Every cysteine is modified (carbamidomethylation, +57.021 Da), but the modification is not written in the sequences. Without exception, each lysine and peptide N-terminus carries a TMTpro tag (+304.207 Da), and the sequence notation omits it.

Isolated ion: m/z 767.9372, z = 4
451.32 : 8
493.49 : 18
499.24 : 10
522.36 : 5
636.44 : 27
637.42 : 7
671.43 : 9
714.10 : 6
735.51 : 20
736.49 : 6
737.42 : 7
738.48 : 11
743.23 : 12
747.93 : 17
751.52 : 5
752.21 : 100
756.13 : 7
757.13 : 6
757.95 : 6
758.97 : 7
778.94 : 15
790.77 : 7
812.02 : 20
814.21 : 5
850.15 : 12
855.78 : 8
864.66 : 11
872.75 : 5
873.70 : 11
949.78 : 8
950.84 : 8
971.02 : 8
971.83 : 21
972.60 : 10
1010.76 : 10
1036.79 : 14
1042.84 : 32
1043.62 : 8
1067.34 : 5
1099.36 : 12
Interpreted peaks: 451.32 is y1 +K; 522.36 is y2 +A; 636.44 is y3 +N; 735.51 is y4 +V; 493.49 is y6²⁺ +LH; 671.43 is y10²⁺; 1036.79 is y17²⁺; 499.24 is b3²⁺ +M[Oxidation]KL; 714.10 is b7²⁺; 814.21 is b9²⁺ +IS; 864.66 is b10²⁺ +T; 1042.84 is b14²⁺; 1099.36 is b15²⁺ +L; 778.94 is b16³⁺ +H; 812.02 is b17³⁺ +V; 850.15 is b18³⁺ or y14²⁺; 637.42 is y3 iso1; 736.49 is y4 iso1
Proposed peptide: M[Oxidation]KLPQFGISTPGSDLHVNAK [very high]
Modifications: oxidation on M1
Monoisotopic mass: 3067.7310 Da
Matched intensity: 45%
Cleavages seen: 10 of 19
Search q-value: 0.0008
Source protein: Neuroblast differentiation-associated protein AHNAK (AHNAK, Q09666)
Residues: 5406-5425
Observed mass: 3067.720 Da

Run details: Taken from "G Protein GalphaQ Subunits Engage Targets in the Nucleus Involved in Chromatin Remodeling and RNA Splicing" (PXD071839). Biological source: Homo sapiens. Conditions of this sample: strain: HEK293A; material: cells; extract: streptavidin pulldown of biotinylated proteins; multiplexed conditions: Galphaq(Q209L)-TurboID, Galphaq(wild type)-TurboID, TurboID-CaaX control. Digested with trypsin. Setup: Orbitrap Fusion, CID. MS2 resolution: low (0.5 m/z tolerance).